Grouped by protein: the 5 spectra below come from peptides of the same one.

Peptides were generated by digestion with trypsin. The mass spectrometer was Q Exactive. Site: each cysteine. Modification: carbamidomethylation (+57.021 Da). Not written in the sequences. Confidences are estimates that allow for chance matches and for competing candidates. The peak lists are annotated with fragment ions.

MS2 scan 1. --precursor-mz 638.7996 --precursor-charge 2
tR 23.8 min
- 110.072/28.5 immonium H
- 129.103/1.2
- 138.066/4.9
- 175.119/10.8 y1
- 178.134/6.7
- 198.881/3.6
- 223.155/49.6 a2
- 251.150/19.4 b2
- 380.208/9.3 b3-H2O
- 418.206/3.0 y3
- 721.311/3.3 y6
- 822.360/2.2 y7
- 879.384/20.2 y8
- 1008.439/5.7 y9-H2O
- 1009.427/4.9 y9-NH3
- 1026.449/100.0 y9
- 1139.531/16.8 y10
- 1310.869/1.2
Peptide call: HIFGTSSEQDR (99%)

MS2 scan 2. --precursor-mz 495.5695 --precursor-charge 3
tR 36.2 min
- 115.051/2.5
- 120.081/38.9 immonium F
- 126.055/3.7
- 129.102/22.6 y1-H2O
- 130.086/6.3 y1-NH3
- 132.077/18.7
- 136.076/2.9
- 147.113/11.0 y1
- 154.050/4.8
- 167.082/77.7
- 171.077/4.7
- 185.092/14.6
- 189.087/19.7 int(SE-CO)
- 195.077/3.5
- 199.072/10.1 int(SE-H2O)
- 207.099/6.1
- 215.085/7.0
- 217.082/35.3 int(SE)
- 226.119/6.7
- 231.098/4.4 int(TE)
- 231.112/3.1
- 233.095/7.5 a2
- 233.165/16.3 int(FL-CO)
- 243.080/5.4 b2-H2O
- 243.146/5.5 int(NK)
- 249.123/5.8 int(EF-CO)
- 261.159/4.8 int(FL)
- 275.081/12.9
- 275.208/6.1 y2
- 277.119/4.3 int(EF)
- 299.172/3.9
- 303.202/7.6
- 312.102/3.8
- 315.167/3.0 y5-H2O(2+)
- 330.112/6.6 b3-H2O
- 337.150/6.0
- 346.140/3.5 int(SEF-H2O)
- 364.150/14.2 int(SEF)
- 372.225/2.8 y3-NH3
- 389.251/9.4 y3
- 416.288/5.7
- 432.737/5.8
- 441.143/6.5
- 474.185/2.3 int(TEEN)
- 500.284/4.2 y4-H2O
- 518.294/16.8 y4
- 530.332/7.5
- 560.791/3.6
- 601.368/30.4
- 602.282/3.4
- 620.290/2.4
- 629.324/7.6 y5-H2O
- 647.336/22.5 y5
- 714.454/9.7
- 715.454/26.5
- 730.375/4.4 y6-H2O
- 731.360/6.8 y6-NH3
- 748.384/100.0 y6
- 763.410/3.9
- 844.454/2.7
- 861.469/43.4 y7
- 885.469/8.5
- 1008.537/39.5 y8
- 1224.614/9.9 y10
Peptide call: EMSEFLTEENKK (99%)
Probably co-isolated: NCLANIGVK (2+), giving 275.081: b2; 303.202: y3; 416.288: y4; 530.332: y5; 601.368: y6; 714.454: y7

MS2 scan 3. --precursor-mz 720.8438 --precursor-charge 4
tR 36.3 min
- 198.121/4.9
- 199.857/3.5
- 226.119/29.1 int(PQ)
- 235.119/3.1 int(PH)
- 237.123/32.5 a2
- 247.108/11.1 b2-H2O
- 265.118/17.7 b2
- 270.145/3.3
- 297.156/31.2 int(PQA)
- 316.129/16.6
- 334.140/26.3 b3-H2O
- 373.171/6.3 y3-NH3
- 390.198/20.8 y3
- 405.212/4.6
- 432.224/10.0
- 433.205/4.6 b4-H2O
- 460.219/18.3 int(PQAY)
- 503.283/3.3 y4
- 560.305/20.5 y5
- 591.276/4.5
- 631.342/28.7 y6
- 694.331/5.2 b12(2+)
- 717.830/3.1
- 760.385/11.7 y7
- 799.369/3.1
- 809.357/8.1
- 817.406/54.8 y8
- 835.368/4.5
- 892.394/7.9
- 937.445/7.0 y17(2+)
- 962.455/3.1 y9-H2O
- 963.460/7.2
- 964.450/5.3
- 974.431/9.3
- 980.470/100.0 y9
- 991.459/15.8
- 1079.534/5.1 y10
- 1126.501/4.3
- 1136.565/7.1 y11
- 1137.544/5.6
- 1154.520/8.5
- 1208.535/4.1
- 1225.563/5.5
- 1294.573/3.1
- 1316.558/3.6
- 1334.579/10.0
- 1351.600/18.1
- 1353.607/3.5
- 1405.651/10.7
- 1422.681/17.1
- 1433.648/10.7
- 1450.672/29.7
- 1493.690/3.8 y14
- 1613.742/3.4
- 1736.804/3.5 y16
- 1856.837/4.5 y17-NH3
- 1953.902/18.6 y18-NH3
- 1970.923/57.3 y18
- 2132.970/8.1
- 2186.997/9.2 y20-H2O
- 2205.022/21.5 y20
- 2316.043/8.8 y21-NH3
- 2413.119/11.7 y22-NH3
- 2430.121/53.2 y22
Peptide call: YTSVPQAYPHDKENNGVYGEAGINEK (99%)

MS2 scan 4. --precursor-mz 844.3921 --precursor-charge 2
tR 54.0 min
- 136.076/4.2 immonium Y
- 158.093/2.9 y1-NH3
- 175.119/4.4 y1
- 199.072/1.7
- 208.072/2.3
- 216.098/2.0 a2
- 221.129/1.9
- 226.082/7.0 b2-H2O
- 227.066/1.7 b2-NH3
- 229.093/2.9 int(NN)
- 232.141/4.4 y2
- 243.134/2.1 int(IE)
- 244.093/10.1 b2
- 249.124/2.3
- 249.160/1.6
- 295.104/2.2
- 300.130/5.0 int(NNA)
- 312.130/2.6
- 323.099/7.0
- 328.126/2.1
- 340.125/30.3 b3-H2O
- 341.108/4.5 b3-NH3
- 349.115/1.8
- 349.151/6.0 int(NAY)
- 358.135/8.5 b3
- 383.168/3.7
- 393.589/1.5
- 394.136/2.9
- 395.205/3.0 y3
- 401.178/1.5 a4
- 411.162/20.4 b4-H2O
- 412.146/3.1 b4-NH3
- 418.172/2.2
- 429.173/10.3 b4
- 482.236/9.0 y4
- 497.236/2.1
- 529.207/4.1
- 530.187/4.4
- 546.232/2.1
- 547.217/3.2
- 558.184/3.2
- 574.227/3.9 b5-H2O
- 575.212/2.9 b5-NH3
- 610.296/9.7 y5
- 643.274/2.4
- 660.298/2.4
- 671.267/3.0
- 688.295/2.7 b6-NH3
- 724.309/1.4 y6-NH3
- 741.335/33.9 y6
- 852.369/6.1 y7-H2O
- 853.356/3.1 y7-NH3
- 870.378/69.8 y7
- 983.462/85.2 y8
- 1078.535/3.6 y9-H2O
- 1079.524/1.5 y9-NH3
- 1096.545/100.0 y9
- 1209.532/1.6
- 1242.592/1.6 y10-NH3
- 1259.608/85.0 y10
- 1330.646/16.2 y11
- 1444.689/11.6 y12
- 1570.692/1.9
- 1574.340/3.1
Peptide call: ENNAYLIEMQSYGR (99%)

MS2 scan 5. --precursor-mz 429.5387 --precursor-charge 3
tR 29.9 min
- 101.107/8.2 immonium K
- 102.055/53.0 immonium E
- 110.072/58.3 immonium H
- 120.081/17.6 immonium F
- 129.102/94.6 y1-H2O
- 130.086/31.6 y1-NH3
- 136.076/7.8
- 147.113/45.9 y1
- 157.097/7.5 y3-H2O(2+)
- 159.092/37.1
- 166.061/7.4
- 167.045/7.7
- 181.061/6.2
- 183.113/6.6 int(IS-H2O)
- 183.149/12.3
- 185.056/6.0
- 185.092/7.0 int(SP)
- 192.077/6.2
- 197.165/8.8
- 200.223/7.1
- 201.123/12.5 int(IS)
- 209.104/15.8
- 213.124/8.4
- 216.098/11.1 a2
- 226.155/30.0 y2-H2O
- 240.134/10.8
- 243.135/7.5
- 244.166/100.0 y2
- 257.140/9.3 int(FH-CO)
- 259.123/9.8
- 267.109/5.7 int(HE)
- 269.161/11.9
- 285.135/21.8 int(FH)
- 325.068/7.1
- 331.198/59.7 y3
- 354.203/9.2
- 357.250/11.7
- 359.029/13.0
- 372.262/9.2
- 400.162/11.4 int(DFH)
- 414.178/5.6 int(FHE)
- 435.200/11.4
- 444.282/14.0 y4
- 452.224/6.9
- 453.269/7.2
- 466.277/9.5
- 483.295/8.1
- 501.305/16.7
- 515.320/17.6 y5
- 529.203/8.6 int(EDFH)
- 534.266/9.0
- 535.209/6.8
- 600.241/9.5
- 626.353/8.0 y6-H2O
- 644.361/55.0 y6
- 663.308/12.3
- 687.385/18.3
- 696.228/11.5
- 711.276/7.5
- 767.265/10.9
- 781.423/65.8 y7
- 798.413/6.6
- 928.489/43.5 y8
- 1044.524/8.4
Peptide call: NEDFHEAISPK (99%)

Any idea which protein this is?
Dipeptidase (FUT82_00965, A0A0B7H1H7, Treponema phagedenis).

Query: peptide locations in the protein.
NEDFHEAISPK (33-43), YTSVPQAYPHDKENNGVYGEAGINEK (76-101), HIFGTSSEQDR (241-251), ENNAYLIEMQSYGR (408-421), EMSEFLTEENKK (438-449).

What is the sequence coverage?
74 of 483 residues covered (15%).